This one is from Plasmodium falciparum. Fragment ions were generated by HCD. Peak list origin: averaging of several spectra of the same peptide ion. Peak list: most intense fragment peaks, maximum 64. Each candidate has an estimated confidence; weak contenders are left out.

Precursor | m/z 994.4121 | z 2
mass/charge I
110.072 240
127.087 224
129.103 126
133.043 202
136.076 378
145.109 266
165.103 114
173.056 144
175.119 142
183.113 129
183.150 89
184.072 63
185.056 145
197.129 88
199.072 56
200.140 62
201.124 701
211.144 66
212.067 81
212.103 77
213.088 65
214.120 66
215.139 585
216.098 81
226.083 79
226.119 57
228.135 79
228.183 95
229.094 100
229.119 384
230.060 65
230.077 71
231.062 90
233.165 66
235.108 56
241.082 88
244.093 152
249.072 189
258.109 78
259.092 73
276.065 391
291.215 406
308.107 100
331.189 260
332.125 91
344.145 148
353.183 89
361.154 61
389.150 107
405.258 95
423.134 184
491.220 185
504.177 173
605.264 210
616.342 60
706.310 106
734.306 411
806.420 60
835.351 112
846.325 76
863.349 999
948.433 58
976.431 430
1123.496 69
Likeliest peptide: [iTRAQ4plex]-WC[Carbamidomethyl]NEELFC[Carbamidomethyl]DIDLDD - confident
Calculated mass: 1986.8097 Da; Matched intensity: 40%; Order taken from the database: C8-L12
Interpreted peaks: C(cam) immonium (133.043), whole tag (145.109), y2-H2O (231.062), y2 (249.072), b1 (331.189), y3-H2O (344.145), internal-C[Carbamidomethyl]DI (389.150), internal-FC[Carbamidomethyl]D (423.134), b2 (491.220), internal-C[Carbamidomethyl]DID (504.177), b3 (605.264), a4 (706.310), b4 (734.306), a5 (835.351), b5-NH3 (846.325), b5 (863.349), a6 (948.433), b6 (976.431), b7 (1123.496)